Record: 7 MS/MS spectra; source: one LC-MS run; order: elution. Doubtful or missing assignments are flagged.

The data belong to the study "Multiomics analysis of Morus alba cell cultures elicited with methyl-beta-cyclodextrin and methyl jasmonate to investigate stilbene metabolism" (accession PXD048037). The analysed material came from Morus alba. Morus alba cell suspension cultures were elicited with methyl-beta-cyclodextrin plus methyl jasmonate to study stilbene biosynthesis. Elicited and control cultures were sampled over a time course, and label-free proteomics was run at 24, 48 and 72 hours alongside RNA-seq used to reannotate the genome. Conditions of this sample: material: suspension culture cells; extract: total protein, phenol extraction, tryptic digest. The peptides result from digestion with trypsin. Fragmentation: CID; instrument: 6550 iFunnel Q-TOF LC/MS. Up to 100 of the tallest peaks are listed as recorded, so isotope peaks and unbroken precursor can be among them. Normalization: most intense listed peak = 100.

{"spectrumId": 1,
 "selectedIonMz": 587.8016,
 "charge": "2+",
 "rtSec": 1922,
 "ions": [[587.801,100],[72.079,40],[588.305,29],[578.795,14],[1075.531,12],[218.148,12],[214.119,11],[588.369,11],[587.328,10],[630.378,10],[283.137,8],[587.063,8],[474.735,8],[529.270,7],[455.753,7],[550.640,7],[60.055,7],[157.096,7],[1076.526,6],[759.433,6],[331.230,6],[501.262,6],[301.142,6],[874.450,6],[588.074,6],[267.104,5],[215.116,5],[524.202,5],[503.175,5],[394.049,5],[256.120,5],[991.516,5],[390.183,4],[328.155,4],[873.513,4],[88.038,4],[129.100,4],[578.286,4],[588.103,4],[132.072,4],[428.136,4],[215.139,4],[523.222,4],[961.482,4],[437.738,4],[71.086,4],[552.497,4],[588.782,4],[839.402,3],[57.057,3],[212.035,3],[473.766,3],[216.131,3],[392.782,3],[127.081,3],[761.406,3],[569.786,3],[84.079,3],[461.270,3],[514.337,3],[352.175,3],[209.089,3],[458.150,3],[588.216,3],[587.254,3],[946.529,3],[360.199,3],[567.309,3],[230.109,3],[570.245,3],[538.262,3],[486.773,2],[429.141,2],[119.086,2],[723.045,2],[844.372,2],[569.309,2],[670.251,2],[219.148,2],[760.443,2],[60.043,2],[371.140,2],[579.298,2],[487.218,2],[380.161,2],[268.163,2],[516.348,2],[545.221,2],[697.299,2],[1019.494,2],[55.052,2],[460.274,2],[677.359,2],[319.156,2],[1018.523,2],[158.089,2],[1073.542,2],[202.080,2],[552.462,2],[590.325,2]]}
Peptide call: TNEAEAVELAK
Assignment confidence: moderate
Fragment assignments: y2 at 218.148, y3 at 331.230, y4 at 460.274, y6 at 630.378, y7 at 759.433, y10 at 1073.542, b5 at 545.221, b8 at 844.372, y1-H2O at 129.100, b7-H2O at 697.299, precursor-H2O^2 at 578.795, precursor^2 at 587.801, imm(V) at 72.079, precursor-H2O^2 isotope at 579.298, y7 isotope at 760.443

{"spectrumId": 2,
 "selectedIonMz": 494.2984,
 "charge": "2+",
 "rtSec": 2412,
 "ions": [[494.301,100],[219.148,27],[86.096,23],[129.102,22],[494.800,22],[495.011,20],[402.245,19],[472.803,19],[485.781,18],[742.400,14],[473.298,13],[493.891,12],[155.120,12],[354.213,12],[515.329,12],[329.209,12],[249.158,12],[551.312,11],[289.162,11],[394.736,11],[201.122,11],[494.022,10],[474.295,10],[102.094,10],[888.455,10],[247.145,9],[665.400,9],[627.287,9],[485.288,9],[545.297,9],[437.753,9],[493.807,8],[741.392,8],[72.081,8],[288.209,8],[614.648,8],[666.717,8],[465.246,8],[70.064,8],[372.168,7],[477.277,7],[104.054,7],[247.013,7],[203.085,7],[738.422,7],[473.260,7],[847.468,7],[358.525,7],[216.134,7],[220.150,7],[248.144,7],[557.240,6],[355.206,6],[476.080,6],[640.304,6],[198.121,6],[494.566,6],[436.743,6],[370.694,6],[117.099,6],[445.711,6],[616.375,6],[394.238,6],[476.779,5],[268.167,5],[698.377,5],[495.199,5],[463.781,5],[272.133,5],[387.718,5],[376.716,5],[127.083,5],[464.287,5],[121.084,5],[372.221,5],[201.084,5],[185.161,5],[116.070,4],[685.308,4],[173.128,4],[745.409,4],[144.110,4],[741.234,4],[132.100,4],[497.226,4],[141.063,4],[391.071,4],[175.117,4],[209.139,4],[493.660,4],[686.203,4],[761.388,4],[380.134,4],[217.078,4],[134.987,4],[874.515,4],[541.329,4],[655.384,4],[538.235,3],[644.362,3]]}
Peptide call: LSK[Carbamyl]TLLGGR
Assignment confidence: high
Order not shown by the fragments: none
Fragment assignments: y1 at 175.117, y3 at 289.162, y4 at 402.245, y5 at 515.329, y6 at 616.375, y7^2 at 394.238, y8 at 874.515, y8^2 at 437.753, b2 at 201.122, b3 at 372.221, b4 at 473.260, y3-NH3 at 272.133, b3-H2O at 354.213, a2 at 173.128, precursor-H2O^2 at 485.288, precursor-NH3^2 at 485.781, precursor^2 at 494.301, imm(L/I) at 86.096, precursor^2 isotope at 494.800

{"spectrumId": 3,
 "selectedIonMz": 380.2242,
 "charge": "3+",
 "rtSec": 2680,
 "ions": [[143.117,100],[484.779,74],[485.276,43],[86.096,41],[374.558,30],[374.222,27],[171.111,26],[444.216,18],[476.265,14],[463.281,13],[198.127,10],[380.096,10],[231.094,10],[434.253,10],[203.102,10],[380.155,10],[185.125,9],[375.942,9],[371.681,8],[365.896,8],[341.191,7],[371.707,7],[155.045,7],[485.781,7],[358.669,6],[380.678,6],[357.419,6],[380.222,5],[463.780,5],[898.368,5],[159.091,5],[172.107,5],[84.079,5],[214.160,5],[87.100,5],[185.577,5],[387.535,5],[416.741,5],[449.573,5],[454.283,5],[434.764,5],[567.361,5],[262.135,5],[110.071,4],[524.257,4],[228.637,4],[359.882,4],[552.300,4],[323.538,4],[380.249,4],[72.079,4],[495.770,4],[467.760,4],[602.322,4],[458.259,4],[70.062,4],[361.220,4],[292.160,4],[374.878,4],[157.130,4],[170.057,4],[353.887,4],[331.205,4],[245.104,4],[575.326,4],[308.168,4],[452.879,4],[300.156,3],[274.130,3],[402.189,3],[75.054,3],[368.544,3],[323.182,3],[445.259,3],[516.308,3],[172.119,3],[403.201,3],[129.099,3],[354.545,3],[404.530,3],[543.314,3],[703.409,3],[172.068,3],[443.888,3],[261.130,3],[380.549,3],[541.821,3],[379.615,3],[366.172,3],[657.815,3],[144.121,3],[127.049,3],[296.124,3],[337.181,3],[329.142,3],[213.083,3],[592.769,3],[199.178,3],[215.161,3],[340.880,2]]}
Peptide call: unassigned

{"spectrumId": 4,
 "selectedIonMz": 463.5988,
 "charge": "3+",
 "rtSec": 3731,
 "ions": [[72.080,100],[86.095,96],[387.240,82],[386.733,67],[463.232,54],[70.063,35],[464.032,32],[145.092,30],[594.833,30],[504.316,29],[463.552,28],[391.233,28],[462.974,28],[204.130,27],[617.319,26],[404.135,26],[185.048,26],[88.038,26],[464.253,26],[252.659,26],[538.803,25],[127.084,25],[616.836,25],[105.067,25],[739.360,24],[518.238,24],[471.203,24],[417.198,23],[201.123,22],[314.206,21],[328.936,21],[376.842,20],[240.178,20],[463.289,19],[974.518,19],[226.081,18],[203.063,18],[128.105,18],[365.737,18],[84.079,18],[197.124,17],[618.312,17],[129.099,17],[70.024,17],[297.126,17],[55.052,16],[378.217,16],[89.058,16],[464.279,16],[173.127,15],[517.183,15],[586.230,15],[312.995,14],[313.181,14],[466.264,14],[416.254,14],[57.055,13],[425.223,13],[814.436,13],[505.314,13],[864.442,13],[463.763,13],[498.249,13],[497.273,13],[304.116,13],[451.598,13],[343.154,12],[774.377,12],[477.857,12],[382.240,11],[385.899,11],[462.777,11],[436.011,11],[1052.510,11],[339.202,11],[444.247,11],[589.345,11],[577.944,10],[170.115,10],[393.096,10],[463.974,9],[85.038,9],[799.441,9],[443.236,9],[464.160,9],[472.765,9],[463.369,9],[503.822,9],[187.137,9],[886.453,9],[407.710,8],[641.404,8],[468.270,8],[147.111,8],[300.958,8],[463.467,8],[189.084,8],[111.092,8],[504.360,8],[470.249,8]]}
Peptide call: VTLTSDPK[Carbamyl]LPFK
Assignment confidence: high
Order not shown by the fragments: V1-T2, P7-K8, P10-F11
Fragment assignments: y1 at 147.111, y3 at 391.233, y4 at 504.316, y4^2 at 252.659, y6^2 at 386.733, y7^2 at 444.247, y8 at 974.518, y10^2 at 594.833, b2 at 201.123, b3 at 314.206, b6 at 617.319, b8^2 at 443.236, a2 at 173.127, internal LTSD at 417.198, internal DPK[Carbamyl]L at 497.273, imm(P) at 70.063, imm(V) at 72.080, imm(K-NH3) at 84.079, imm(L/I) at 86.095, imm(D) at 88.038, y4 isotope at 505.314

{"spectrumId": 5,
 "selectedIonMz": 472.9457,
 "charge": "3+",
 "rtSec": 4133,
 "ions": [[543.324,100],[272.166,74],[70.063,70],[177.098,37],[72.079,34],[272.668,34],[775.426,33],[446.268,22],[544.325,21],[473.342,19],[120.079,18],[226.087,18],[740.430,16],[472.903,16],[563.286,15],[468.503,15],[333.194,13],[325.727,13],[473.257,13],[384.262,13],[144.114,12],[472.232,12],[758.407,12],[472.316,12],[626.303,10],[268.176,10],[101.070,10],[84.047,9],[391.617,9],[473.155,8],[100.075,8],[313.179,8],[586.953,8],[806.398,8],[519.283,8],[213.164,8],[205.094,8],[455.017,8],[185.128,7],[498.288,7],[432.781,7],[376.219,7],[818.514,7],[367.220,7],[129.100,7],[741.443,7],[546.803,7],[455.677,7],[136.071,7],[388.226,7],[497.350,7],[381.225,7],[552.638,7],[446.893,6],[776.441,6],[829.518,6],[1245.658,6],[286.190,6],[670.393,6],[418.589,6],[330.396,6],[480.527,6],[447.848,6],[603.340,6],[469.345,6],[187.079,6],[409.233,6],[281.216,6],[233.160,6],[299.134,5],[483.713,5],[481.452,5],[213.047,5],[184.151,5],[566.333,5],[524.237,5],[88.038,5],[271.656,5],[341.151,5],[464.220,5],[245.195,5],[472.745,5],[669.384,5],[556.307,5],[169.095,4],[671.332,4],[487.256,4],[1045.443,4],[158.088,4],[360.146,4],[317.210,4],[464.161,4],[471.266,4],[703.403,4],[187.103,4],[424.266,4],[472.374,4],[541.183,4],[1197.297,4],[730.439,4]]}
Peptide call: VLK[Carbamyl]LYDVPLSAR
Assignment confidence: moderate
Close rivals: [Carbamyl]-VLKLYDVPLSAR (very low)
Too few site-determining ions to place the modification firmly.
Fragment assignments for the first candidate: y3 at 333.194, y4 at 446.268, y5 at 543.324, y5^2 at 272.166, b2 at 213.164, b3 at 384.262, b4 at 497.350, b6 at 775.426, b6^2 at 388.226, b6-NH3 at 758.407, internal K[Carbamyl]LYD at 563.286, imm(P) at 70.063, imm(V) at 72.079, imm(D) at 88.038, y5^2 isotope at 272.668, y5 isotope at 544.325

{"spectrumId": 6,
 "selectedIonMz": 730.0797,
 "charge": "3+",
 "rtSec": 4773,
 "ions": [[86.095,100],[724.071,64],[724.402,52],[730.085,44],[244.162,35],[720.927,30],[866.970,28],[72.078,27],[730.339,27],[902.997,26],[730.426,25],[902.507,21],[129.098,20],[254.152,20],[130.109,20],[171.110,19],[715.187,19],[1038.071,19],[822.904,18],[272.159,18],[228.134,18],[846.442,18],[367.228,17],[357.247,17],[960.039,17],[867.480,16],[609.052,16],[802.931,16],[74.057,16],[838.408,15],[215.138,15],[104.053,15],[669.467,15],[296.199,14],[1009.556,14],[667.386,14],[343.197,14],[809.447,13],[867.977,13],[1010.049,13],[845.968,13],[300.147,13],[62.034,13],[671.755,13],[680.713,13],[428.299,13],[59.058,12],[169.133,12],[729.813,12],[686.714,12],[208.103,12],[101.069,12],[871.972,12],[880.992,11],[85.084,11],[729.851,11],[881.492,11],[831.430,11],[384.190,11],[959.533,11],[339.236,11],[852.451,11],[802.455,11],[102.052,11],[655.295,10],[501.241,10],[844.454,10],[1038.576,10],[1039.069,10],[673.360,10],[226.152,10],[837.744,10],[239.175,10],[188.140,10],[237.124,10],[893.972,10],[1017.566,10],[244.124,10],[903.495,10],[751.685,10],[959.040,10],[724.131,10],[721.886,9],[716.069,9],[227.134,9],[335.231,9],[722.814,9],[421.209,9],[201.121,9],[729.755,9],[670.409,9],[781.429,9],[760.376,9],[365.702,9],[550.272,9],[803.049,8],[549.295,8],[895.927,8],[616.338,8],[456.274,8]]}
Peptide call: IGTLAEYTAAEEK[Carbamyl]VLALKPK
Assignment confidence: moderate
Fragment assignments: y2 at 244.162, y6 at 669.467, y6^2 at 335.231, y12^2 at 670.409, y13^2 at 720.927, y14^2 at 802.455, y15^2 at 866.970, y16^2 at 902.507, y17^2 at 959.040, y18^2 at 1009.556, y19^2 at 1038.071, b2 at 171.110, b3 at 272.159, b5 at 456.274, b14^2 at 760.376, b16^2 at 852.451, y2-H2O at 226.152, y2-NH3 at 227.134, y16-NH3^2 at 893.972, b3-H2O at 254.152, b4-H2O at 367.228, b8-H2O at 831.430, precursor-H2O^3 at 724.071, internal LKP at 339.236, internal GTLA at 343.197, imm(V) at 72.078, imm(L/I) at 86.095, precursor-H2O^3 isotope at 724.402, y17^2 isotope at 959.533, y17^2 2nd isotope at 960.039, y19^2 isotope at 1038.576, y19^2 2nd isotope at 1039.069

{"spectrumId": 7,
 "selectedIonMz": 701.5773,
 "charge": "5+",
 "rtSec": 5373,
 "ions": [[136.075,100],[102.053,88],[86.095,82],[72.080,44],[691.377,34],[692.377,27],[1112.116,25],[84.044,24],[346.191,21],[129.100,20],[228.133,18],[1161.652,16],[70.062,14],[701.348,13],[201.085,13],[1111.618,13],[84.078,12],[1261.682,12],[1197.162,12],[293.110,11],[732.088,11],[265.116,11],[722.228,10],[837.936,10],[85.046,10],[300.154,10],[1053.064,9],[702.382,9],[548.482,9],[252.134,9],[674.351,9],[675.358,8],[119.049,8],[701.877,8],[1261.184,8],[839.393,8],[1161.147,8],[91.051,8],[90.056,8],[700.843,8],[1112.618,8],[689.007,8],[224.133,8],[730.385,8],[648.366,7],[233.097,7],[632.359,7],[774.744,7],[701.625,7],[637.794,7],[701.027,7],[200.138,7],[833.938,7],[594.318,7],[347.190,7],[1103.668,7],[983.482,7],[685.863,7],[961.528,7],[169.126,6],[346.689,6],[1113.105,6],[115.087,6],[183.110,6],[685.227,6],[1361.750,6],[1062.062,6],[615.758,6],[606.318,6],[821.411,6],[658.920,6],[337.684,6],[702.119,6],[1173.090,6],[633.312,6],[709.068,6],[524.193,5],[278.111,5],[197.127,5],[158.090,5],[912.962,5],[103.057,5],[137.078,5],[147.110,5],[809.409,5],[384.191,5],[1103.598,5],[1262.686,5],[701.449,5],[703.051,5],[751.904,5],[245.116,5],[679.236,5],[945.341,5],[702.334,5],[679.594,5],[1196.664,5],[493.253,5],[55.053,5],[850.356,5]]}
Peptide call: LNYELTVKPVILGLETDHSVVAEYEPK[Carbamyl]FEK
Assignment confidence: low
Fragment assignments: y1 at 147.110, y4 at 594.318, y5 at 691.377, y5^2 at 346.191, y7 at 983.482, b2 at 228.133, b5 at 633.312, b8 at 961.528, b19^2 at 1062.062, b20^2 at 1111.618, b21^2 at 1161.147, b22^2 at 1196.664, b23^2 at 1261.184, y5-NH3 at 674.351, y5-NH3^2 at 337.684, b19-H2O^2 at 1053.064, a2 at 200.138, internal GLE at 300.154, imm(P) at 70.062, imm(V) at 72.080, imm(E-H2O) at 84.044, imm(L/I) at 86.095, imm(E) at 102.053, imm(Y) at 136.075, imm(E) isotope at 103.057, imm(Y) isotope at 137.078, y5^2 isotope at 346.689, y5 isotope at 692.377, b20^2 isotope at 1112.116, b20^2 2nd isotope at 1112.618, b21^2 isotope at 1161.652, b22^2 isotope at 1197.162, b23^2 isotope at 1261.682